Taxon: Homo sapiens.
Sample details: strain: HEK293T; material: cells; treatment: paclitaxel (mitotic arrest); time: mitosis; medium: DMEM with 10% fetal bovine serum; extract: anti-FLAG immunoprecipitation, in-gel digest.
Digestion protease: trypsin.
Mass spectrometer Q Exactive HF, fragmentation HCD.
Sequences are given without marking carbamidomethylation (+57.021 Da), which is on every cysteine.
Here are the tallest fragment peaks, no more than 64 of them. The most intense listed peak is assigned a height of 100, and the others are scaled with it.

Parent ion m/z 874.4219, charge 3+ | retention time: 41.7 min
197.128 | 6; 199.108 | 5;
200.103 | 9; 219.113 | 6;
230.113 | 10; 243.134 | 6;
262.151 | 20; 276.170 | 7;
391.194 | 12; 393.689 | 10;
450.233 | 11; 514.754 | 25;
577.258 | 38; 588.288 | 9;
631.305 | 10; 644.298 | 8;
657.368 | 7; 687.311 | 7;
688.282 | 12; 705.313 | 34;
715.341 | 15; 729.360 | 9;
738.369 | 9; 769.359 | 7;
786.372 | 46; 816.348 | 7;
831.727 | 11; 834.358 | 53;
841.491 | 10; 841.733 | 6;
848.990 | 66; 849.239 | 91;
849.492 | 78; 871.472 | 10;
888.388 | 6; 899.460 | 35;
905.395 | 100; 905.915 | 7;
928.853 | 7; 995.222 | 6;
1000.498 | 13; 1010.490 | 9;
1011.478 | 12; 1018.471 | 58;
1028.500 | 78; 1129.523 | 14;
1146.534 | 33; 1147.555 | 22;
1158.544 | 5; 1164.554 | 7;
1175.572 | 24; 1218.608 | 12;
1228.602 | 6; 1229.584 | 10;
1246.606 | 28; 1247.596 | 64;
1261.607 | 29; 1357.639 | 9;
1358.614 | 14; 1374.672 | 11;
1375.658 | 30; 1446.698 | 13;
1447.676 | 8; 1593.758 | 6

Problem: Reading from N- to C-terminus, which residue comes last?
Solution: Arginine, written R.

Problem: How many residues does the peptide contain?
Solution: 23 residues in total.

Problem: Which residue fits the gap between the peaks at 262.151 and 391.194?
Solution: The interval measures 129.043 and matches glutamate (E), residue mass 129.043.

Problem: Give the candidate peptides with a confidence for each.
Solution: QRETEAALEFAQTQLAEQGEESR
How sure: 99%
Could also be: n/a

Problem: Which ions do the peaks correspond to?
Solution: y8 at 905.395, b9 at 1028.500, y11 at 1247.596, y9 at 1018.471, y7 at 834.358, b7 at 786.372, y5 at 577.258, b8 at 899.460, y6 at 705.313, y10 at 1146.534, y12 at 1375.658, b11 at 1246.606, b9++ at 514.754, b10 at 1175.572, y2 at 262.151, b6 at 715.341, y12-NH3 at 1358.614, y10-NH3 at 1129.523, y13 at 1446.698, a11 at 1218.608, y3 at 391.194, y6-NH3 at 688.282, b9-NH3 at 1011.478, b12 at 1374.672, b8++ at 450.233, b7++ at 393.689, int. QT at 230.113, b11-NH3 at 1229.584, b13++ at 738.369, b9-H2O at 1010.490, b12-NH3 at 1357.639, b10++ at 588.288, int. AQ at 200.103, b13-H2O++ at 729.360, b5 at 644.298, y7-H2O at 816.348, y6-H2O at 687.311, b7-NH3 at 769.359, y14 at 1593.758, int. LE at 243.134, int. FA at 219.113, b11-H2O at 1228.602, b10-NH3 at 1158.544

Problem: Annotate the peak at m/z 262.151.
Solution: The annotation at m/z 262.151 is y2, which stands for the last 2 residues (SR), charge 1+.

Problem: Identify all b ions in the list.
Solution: b5, b6, b7, b8, b9, b10, b11, b12 and b13.

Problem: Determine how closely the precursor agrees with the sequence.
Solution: Against the calculated m/z of 874.4194, the error is +2.8 ppm.

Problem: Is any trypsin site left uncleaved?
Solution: 1 missed: after R2.